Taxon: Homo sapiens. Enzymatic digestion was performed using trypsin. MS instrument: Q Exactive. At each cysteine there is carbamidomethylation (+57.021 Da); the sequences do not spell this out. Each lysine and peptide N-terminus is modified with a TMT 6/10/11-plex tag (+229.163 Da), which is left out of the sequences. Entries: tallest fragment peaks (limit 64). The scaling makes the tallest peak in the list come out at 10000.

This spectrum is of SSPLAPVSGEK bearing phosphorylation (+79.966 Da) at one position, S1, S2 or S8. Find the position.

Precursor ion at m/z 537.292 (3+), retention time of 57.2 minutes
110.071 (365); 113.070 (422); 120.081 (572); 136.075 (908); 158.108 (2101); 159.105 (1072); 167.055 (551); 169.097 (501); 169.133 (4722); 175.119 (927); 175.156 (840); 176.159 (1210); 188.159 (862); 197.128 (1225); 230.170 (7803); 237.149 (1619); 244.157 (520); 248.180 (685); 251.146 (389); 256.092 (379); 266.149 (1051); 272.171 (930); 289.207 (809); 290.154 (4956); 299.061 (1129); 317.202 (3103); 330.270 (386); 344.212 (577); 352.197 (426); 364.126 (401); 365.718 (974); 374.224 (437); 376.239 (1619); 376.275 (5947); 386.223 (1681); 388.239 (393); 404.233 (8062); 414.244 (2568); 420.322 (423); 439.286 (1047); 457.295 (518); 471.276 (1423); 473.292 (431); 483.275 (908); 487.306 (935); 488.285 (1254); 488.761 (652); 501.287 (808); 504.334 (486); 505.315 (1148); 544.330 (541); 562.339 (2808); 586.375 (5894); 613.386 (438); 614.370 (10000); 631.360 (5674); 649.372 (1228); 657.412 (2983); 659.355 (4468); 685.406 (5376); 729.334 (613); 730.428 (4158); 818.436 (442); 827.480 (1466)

Supporting ion data: b2 at 404.233, b4 at 614.370 and b5 at 685.406. Fit: S8, not S2. S8 accounts for b2 at 404.233, b4 at 614.370 and b5 at 685.406, which S1 cannot do. The modified residue is S8: SSPLAPVS[Phospho]GEK.

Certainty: 0.99
Marked peaks: 169.097 = internal-AP; 169.133 = internal-PV-CO; 197.128 = internal-PV; 230.170 = cleaved tag; 244.157 = y2-H2O²⁺; 289.207 = a1; 317.202 = b1; 364.126 = internal-PVS[Phospho]; 365.718 = y5-H3PO4²⁺; 376.239 = a2; 376.275 = y1; 386.223 = b2-H2O; 404.233 = b2; 414.244 = y6-H3PO4²⁺; 473.292 = a3; 483.275 = b3-H2O; 487.306 = y2-H2O; 501.287 = b3; 505.315 = y2; 544.330 = y3-H2O; 562.339 = y3; 586.375 = a4; 614.370 = b4; 631.360 = y4-H3PO4; 657.412 = a5; 685.406 = b5; 729.334 = y4; 730.428 = y5-H3PO4; 827.480 = y6-H3PO4